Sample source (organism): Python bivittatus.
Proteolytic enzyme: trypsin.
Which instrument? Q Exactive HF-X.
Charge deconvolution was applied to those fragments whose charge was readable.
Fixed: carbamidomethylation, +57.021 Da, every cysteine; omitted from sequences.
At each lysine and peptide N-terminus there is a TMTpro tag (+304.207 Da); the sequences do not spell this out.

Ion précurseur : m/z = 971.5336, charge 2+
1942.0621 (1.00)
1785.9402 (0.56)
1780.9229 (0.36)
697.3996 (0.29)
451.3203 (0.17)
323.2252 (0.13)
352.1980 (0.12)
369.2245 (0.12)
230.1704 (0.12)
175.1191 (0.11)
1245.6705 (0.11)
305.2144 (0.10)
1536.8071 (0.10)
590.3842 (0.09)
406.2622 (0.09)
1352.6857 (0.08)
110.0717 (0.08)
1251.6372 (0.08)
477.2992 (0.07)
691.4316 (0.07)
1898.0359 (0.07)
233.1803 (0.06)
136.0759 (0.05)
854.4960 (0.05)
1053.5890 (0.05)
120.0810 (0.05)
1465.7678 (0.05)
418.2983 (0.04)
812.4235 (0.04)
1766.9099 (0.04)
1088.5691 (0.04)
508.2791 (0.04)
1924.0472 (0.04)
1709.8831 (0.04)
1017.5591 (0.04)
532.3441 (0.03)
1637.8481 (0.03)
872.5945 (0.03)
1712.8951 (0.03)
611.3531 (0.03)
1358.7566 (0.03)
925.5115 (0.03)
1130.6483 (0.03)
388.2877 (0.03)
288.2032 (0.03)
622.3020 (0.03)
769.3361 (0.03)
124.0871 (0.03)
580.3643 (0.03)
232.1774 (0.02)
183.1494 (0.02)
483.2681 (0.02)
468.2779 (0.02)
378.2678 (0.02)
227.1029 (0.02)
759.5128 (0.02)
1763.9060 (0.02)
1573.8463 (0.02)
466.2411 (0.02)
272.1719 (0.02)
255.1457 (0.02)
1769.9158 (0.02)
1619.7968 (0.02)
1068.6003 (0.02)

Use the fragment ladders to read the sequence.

Precursor neutral mass is 1941.053 Da (m/z 971.5336, charge state 2+).

y series, read from the C-terminus, beginning at water plus a proton (19.018):
y1 175.1191: +156.1013 = R
y2 272.1719: +97.0528 = P
y3 369.2245: +97.0526 = P
y4 483.2681: +114.0436 = N
y6 697.3996: +214.1315 = possibly L/I + T (order not shown)
y7 812.4235: +115.0239 = D
y8 925.5115: +113.0880 = L/I
y9 1088.5691: +163.0576 = Y
y10 1251.6372: +163.0681 = Y
y11 1352.6857: +101.0485 = T
y12 1465.7678: +113.0821 = L/I
y13 1536.8071: +71.0393 = A
From the final y ion to the whole peptide (MH+): 405.25 = T with the terminal +304.21

The b ladder begins at 1.007 (a proton) and is read from the N-terminus:
b1 406.2622: +405.2549 = T with the terminal +304.21
b2 477.2992: +71.0370 = A
b3 590.3842: +113.0850 = L/I
b4 691.4316: +101.0474 = T
b5 854.4960: +163.0644 = Y
b6 1017.5591: +163.0631 = Y
b7 1130.6483: +113.0892 = L/I
b8 1245.6705: +115.0222 = D
b9 1358.7566: +113.0861 = L/I
b11 1573.8463: +215.0897 = possibly N + T, or Q + S (order not shown)
Step from the final b ion to the whole peptide (MH+ - H2O): 350.20 = a gap (residues unknown)

The complement of y 483.2681 lies 101.04 from b 1358.7566: T

Match: TALTYYLDITNPPR, calculated mass 1941.053 Da. Caveat: nothing in these steps tells L from I.

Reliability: 99%
Matched peaks: 175.1191 y1+; 272.1719 y2+; 369.2245 y3+; 483.2681 y4+; 697.3996 y6+; 812.4235 y7+; 925.5115 y8+; 1088.5691 y9+; 1251.6372 y10+; 1352.6857 y11+; 1465.7678 y12+; 1536.8071 y13+; 406.2622 b1+; 477.2992 b2+; 590.3842 b3+; 691.4316 b4+; 854.4960 b5+; 1017.5591 b6+; 1130.6483 b7+; 1245.6705 b8+; 1358.7566 b9+; 1573.8463 b11+; 255.1457 y2-NH3+; 352.1980 y3-NH3+; 466.2411 y4-NH3+; 378.2678 a1+; 1942.0621 parent+; 136.0759 imm. Y; 305.2144 tag ion